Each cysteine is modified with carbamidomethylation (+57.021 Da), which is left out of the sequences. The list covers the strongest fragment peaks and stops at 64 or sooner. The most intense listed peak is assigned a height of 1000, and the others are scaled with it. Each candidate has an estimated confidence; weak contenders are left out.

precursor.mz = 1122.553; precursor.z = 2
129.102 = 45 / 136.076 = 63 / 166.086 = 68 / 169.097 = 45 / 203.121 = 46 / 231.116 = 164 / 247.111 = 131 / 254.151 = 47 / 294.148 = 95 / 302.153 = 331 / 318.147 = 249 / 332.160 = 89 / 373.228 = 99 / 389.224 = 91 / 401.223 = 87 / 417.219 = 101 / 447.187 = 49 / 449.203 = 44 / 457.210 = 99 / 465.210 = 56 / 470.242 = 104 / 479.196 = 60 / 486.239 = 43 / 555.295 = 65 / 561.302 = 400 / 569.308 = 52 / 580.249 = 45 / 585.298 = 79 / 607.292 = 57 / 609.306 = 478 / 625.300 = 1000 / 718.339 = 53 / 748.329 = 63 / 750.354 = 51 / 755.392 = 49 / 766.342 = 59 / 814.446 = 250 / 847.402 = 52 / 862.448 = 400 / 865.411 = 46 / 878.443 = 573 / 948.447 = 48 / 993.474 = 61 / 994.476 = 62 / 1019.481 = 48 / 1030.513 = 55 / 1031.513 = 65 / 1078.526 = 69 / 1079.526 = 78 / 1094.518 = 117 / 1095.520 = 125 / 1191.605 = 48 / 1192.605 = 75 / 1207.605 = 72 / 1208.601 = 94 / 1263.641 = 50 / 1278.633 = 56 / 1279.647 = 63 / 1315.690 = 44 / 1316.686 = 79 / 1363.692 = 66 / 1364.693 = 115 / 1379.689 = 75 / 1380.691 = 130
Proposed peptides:
- VMAVYDSVTAITDPGVPAYM(ox)K (confidence 99%)
Share of listed intensity explained: 63%
Bonds covered: 13 of 20
Precursor neutral mass: 2243.091 Da
Stretches of unproven order: V1-M2, Y5-S7, P14-V16, P17-A18, M20-K21
Matched peaks:
- 129.102: y1-H2O
- 136.076: imm Y
- 169.097: int PA
- 203.121: a2
- 231.116: b2
- 254.151: int PGV
- 294.148: y2
- 302.153: b3
- 332.160: int PAY
- 373.228: a4
- 401.223: b4
- 449.203: int AVYD
- 457.210: y3
- 479.196: int PAYM(ox)
- 561.302: y5-CH4SO
- 585.298: int PGVPAY
- 625.300: y5
- 748.329: b7-H2O
- 766.342: b7
- 814.446: y8-CH4SO
- 847.402: b8-H2O
- 865.411: b8
- 878.443: y8
- 948.447: b9-H2O
- 993.474: y9
- 994.476: y9 M+1
- 1019.481: b10-H2O
- 1030.513: y10-CH4SO
- 1031.513: y10-CH4SO M+1
- 1094.518: y10
- 1095.520: y10 M+1
- 1207.605: y11
- 1208.601: y11 M+1
- 1278.633: y12
- 1279.647: y12 M+1
- 1315.690: y13-CH4SO
- 1379.689: y13

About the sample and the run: Cleaved with trypsin. Acquired with HCD fragmentation.